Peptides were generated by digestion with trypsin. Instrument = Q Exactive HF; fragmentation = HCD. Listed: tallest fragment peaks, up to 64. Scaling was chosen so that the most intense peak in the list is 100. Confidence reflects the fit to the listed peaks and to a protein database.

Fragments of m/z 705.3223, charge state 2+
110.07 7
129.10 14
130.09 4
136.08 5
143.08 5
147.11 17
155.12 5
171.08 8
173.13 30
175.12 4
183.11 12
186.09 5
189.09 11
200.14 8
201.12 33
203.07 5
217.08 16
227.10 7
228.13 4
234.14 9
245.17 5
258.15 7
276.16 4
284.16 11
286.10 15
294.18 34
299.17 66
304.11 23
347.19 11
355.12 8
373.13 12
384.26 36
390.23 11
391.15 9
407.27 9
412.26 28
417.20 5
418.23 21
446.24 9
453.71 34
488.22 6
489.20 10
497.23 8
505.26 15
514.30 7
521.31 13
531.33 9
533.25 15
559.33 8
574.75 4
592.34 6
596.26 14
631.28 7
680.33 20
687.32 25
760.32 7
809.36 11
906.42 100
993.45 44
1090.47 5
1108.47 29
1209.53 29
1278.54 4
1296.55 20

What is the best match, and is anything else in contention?
ISTDSPEFDAAEK (confidence 0.99)

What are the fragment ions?
y1 (147.11); y2 (276.16); y3 (347.19); y4 (418.23); y5 (533.25); y6 (680.33); y7 (809.36); y8 (906.42); y8^2 (453.71); y9 (993.45); y9^2 (497.23); y10 (1108.47); y11 (1209.53); y12 (1296.55); b2 (201.12); b4 (417.20); y1-H2O (129.10); y1-NH3 (130.09); y2-H2O (258.15); y9-H2O^2 (488.22); y10-H2O (1090.47); y11-H2O^2 (596.26); y12-H2O (1278.54); b2-H2O (183.11); b3-H2O (284.16); a2 (173.13); int. AA (143.08); int. ST-H2O (171.08); int. ST (189.09); int. DS (203.07); int. TD (217.08); int. PE (227.10); int. STD-H2O (286.10); int. STD (304.11); int. STDS (391.15); int. PEFD (489.20); int. PEFDAA (631.28)

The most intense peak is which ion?
m/z 906.42, ion y8, the last 8 residues (PEFDAAEK), charge 1+.